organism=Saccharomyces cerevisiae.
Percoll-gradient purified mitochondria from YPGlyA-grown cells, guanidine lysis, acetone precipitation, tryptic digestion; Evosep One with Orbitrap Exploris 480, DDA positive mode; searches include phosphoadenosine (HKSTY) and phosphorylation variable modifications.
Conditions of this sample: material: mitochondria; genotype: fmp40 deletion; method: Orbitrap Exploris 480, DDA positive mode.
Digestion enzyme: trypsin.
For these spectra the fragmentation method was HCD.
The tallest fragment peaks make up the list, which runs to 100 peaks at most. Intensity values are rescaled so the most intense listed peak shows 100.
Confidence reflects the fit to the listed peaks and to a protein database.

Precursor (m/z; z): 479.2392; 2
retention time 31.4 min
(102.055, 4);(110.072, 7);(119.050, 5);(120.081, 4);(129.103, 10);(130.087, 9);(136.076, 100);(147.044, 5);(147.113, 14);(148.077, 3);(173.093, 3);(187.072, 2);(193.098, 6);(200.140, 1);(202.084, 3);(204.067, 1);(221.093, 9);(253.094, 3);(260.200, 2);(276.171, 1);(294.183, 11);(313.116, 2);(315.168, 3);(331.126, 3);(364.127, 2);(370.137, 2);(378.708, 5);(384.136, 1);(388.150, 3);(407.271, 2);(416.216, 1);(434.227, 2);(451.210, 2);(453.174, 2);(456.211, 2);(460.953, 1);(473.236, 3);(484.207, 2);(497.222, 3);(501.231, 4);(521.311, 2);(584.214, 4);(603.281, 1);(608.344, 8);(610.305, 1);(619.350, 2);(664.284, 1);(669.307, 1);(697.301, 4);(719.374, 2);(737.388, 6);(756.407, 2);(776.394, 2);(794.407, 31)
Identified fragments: {"102.06": "E immonium", "120.08": "F immonium", "129.10": "y1-H2O", "130.09": "y1-NH3", "136.08": "Y immonium", "147.11": "y1", "187.07": "GE internal", "193.10": "a2", "202.08": "SN internal", "221.09": "b2", "276.17": "y2-H2O", "294.18": "y2", "313.12": "ESN-H2O internal", "315.17": "SNI internal", "331.13": "ESN internal", "388.15": "GESN internal", "407.27": "y3", "521.31": "y4", "608.34": "y5", "719.37": "y6-H2O", "737.39": "y6", "776.39": "y7-H2O", "794.41": "y7"}
Candidate: YGESNIFK - high
Modifications: none
Chemical formula: C44H64N10O14
Monoisotopic mass: 956.4603 Da
Explained intensity: 75%
Cleavages seen: 7 of 7
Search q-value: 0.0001
Protein match: Large ribosomal subunit protein bL28m (MRPL24, P36525)
Measured neutral mass: 956.464 Da